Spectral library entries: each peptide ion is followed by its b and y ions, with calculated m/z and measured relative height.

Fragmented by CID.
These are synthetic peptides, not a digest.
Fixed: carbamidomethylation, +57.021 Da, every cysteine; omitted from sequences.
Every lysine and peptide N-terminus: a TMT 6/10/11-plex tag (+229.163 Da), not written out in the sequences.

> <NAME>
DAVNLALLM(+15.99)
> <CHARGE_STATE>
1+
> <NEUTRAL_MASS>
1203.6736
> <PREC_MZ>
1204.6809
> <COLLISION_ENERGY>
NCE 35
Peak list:
(345.197,20) "b(1)"
(416.234,20) "b(2)"
(515.303,60) "b(3)"
(629.346,120) "b(4)"
(742.430,220) "b(5)"
(813.467,450) "b(6)"
(860.491,10) "y(8)"
(926.551,799) "b(7)"
(1039.635,999) "b(8)"
//

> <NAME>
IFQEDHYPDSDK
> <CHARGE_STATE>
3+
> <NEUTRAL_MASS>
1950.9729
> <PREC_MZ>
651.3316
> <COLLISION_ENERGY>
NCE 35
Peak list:
(343.254,10) "b(1)"
(376.276,100) "y(1)"
(395.711,70) "y(5)(2+)"
(477.243,130) "y(6)(2+)"
(490.323,20) "b(2)"
(491.303,70) "y(2)"
(500.258,979) "b(6)(2+)"
(545.772,50) "y(7)(2+)"
(578.335,160) "y(3)"
(581.790,619) "b(7)(2+)"
(603.285,80) "y(8)(2+)"
(618.381,40) "b(3)"
(630.317,20) "b(8)(2+)"
(687.830,90) "b(9)(2+)"
(693.362,50) "y(4)"
(747.424,90) "b(4)"
(788.859,40) "b(11)(2+)"
(790.414,999) "y(5)"
(805.370,20) "y(11)(2+)"
(862.451,230) "b(5)"
(953.478,60) "y(6)"
(999.510,110) "b(6)"
(1162.573,40) "b(7)"
//

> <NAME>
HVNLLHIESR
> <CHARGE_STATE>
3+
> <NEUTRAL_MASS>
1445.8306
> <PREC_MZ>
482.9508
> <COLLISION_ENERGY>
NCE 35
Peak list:
(175.119,125) "y(1)"
(262.151,354) "y(2)"
(290.674,687) "b(3)(2+)"
(321.172,624) "y(5)(2+)"
(347.216,937) "b(4)(2+)"
(367.229,166) "b(1)"
(377.714,125) "y(6)(2+)"
(391.194,229) "y(3)"
(403.758,291) "b(5)(2+)"
(434.256,333) "y(7)(2+)"
(466.298,187) "b(2)"
(472.287,749) "b(6)(2+)"
(491.277,104) "y(8)(2+)"
(504.278,708) "y(4)"
(528.829,187) "b(7)(2+)"
(580.340,250) "b(3)"
(593.351,541) "b(8)(2+)"
(636.867,187) "b(9)(2+)"
(641.337,999) "y(5)"
(693.424,250) "b(4)"
(754.421,166) "y(6)"
(806.509,458) "b(5)"
(867.505,42) "y(7)"
(943.568,21) "b(6)"
//

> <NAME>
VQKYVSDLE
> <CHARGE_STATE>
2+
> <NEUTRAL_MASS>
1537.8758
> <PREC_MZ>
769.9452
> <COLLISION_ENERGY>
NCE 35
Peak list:
(329.239,30) "b(1)"
(457.297,20) "b(2)"
(489.313,80) "b(4)(2+)"
(538.847,140) "b(5)(2+)"
(582.363,50) "b(6)(2+)"
(605.829,20) "y(8)(2+)"
(639.877,999) "b(7)(2+)"
(696.419,140) "b(8)(2+)"
(725.335,80) "y(6)"
(814.555,10) "b(3)"
(977.618,10) "b(4)"
(1076.687,10) "b(5)"
(1082.593,20) "y(7)"
(1210.652,30) "y(8)"
//